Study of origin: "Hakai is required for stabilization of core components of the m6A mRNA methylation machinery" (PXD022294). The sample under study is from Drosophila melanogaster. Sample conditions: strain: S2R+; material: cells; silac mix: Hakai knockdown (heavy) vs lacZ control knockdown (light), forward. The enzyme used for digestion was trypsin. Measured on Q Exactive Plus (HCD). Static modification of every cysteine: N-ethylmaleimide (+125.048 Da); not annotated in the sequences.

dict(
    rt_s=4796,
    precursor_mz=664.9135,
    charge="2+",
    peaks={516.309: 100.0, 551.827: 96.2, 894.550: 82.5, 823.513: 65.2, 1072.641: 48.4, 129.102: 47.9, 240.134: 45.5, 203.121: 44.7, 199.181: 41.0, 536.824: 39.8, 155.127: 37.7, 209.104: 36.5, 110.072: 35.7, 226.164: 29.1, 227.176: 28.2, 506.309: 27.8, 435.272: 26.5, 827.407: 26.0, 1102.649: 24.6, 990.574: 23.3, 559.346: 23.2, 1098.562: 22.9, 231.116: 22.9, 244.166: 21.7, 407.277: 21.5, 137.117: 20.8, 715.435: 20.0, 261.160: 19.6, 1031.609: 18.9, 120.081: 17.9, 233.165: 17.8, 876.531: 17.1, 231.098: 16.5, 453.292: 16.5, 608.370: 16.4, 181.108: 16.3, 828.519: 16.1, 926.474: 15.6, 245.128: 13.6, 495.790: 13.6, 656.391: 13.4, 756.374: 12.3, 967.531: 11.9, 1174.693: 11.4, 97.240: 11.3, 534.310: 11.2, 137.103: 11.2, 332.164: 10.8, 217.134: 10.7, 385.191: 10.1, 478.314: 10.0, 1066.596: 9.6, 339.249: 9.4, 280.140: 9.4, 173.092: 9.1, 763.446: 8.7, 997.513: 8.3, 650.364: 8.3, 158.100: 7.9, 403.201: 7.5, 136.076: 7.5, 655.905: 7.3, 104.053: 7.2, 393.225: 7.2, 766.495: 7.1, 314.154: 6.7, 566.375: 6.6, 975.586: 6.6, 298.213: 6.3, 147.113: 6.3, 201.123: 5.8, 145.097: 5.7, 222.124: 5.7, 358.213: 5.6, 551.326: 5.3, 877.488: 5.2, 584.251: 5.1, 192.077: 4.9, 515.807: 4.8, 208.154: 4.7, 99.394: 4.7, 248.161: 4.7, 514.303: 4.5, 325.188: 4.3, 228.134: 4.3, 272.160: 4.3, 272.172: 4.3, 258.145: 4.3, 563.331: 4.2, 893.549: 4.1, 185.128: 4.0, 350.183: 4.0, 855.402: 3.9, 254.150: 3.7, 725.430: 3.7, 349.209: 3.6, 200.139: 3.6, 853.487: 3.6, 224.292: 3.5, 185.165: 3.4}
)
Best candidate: LIAHAGSLINLAK(+8) (confident, 99%)
Modified residues: a heavy SILAC label on K13
Chemical formula: C54[13C]6H105N15[15N]2O16
Error: +4.3 ppm
Intensity explained: 57%
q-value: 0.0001
Precursor neutral mass: 1327.812 Da
Residues the ladder does not order: none
Annotation: Imm-H (110.072); y1-H2O (137.117); y1 (155.127); int AH-CO (181.108); int IA (185.128); a2 (199.181); int IN-CO (200.139); int SL (201.123); y2-H2O (208.154); int AH (209.104); y2 (226.164); b2 (227.176); int IN (228.134); int GSL-H2O (240.134); int GSL (258.145); int AHA (280.140); b3 (298.213); y3 (339.249); int IAHA (393.225); a4 (407.277); b4 (435.272); y4 (453.292); a5 (478.314); b10^2+ (495.790); b5 (506.309); y10^2+ (516.309); y11^2+ (551.827); b6 (563.331); y5 (566.375); y12^2+ (608.370); b7 (650.364); p-H2O^2+ (655.905); b8 (763.446); y7 (766.495); y8 (823.513); b9 (876.531); y9 (894.550); b10 (990.574); y10 (1031.609); y11 (1102.649); b12 (1174.693)